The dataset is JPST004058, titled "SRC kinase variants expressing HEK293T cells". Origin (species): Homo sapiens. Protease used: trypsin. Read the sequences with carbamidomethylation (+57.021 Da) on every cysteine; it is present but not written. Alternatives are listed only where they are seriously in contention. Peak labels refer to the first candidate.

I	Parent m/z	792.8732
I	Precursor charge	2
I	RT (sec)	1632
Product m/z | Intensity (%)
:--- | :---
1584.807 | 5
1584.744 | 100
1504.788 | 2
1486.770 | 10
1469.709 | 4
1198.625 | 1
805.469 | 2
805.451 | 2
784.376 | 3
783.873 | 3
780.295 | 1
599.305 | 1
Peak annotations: 805.451 (y7), 599.305 (y10^2), 1469.709 (y13), 780.295 (b7), 783.873 (precursor-H2O^2), 784.376 (precursor-NH3^2), 1584.744 (precursor)
First choice: DSNAPKS[Phospho]PLTGYVR
ID confidence: 0.60
Other contenders: another sequence or form 0.40
Measured neutral mass: 1583.732 Da